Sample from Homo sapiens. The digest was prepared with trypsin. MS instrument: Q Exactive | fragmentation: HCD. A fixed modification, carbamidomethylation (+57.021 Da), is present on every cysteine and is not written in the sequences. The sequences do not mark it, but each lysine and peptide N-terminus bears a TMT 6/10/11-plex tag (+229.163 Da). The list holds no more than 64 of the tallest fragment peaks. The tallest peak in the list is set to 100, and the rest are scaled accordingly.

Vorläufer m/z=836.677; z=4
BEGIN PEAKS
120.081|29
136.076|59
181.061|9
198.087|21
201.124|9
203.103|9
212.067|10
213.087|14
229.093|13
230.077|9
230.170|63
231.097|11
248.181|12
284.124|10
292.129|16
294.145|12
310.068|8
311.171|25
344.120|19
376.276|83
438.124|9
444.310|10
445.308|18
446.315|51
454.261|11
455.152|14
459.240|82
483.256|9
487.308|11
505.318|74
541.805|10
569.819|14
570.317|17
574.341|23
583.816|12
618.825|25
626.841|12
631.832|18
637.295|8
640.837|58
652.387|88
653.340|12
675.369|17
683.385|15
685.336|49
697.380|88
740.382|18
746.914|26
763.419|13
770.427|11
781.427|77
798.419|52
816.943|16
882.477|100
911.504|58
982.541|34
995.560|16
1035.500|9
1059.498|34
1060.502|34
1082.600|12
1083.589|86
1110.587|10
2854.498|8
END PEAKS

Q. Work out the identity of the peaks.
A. 120.081 is Imm-F | 136.076 is Imm-Y | 203.103 is int(TE-CO) | 213.087 is int(DP) | 229.093 is int(NN) | 230.077 is int(ND) | 230.170 is tag ion | 231.097 is int(TE) | 292.129 is int(YQ) | 344.120 is int(NND) | 376.276 is y(1) | 459.240 is b(2) | 487.308 is y(2)-H2O | 505.318 is y(2) | 652.387 is y(3) | 685.336 is b(4) | 763.419 is y(4)-H2O | 770.427 is a(5) | 781.427 is y(4) | 798.419 is b(5) | 882.477 is y(5) | 911.504 is b(6) | 982.541 is b(7) | 995.560 is y(6) | 1110.587 is y(7)

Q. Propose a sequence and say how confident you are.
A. NDPEILAM(ox)TNLVSAYQNNDITEFEK
Certainty: 98%